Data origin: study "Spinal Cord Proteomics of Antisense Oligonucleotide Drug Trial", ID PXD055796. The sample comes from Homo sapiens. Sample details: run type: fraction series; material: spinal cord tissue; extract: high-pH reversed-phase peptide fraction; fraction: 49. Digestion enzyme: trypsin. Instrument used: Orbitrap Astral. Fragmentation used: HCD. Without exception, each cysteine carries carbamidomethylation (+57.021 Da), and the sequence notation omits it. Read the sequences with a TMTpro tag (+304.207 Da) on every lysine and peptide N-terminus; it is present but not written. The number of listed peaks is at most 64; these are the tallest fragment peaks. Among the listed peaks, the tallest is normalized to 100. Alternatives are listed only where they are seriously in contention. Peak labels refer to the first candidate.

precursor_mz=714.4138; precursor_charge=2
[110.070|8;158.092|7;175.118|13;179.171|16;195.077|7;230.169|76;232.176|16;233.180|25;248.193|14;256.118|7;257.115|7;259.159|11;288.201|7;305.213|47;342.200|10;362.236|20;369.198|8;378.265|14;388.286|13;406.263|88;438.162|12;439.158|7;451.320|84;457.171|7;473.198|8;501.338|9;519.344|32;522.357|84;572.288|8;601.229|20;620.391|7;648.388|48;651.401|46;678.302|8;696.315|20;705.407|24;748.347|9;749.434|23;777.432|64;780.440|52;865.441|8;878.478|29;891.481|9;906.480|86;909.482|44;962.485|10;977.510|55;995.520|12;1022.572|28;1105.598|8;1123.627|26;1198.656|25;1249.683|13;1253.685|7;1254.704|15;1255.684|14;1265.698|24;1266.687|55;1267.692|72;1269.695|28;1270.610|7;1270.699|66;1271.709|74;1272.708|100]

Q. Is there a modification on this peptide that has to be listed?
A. No, there is none to report.

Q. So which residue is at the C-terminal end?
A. K, lysine.

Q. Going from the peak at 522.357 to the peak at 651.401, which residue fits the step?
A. Gap 129.044: glutamate (E), residue mass 129.043.

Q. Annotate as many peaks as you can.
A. y1 (451.320) | y2 (522.357) | y3 (651.401) | y4 (780.440) | y5 (909.482) | y6 (1022.572) | b1 (406.263) | b2 (519.344) | b3 (648.388) | b4 (777.432) | b5 (906.480) | b6 (977.510) | y5-H2O (891.481) | b2-H2O (501.338) | a1 (378.265) | a3 (620.391) | a4 (749.434) | a5 (878.478) | prec-H2O(2+) (705.407) | intact tag (305.213)

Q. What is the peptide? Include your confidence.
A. TLEEEAK [confident, 99%]

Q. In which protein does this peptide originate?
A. Myosin-9 (MYH9, P35579), residues 1175 to 1181.

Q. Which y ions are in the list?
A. y1, y2, y3, y4, y5 and y6.

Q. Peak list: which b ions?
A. b1, b2, b3, b4, b5 and b6.

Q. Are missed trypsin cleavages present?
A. No missed cleavages.